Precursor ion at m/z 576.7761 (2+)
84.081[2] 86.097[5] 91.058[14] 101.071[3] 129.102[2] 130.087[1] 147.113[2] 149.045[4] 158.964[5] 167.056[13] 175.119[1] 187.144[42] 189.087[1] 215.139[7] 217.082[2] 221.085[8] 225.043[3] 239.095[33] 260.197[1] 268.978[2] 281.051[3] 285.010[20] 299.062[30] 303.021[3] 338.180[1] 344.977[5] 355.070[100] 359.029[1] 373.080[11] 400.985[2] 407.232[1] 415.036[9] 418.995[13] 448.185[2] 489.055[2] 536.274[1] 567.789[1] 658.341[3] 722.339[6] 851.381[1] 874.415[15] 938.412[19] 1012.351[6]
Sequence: TISEGEEM(+15.99)LK
P(correct): 0.99
Molecular formula: C47H81N11O20S
Monoisotopic mass: 1151.5380 Da
Precursor mass error: -0.3 ppm
Intensity explained: 27%
Bond coverage: 7 of 9
From protein: DNA primase DnaG (dnaG, A0A060HGP2)
Location: 114-123
Organism: Nitrososphaera viennensis
Neutral mass: 1151.538 Da
Peak assignments:
84.081[2][Imm-K-NH3] 86.097[5][Imm-L/I] 91.058[14][?] 101.071[3][?] 129.102[2][y1-H2O] 130.087[1][y1-NH3] 147.113[2][y1] 149.045[4][?] 158.964[5][?] 167.056[13][?] 175.119[1][?] 187.144[42][a2] 189.087[1][?] 215.139[7][b2] 217.082[2][?] 221.085[8][?] 225.043[3][?] 239.095[33][?] 260.197[1][y2] 268.978[2][?] 281.051[3][?] 285.010[20][?] 299.062[30][?] 303.021[3][?] 338.180[1][?] 344.977[5][?] 355.070[100][?] 359.029[1][?] 373.080[11][?] 400.985[2][?] 407.232[1][y3] 415.036[9][?] 418.995[13][?] 448.185[2][?] 489.055[2][?] 536.274[1][y4] 567.789[1][?] 658.341[3][y6-CH4SO] 722.339[6][y6] 851.381[1][y7] 874.415[15][y8-CH4SO] 938.412[19][y8] 1012.351[6][?]

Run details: The origin of the sample is Nitrososphaera viennensis EN76. The sample: strain: EN76; material: membrane fraction; medium: freshwater medium with ammonium chloride and pyruvate; setting: continuous bioreactor culture; extract: n-dodecyl-beta-D-maltoside solubilised membrane proteins, gel bands. The enzyme used for digestion was trypsin. Source instrument: Q Exactive HF. Fragments with a clear isotope pattern were recalculated as singly charged ions.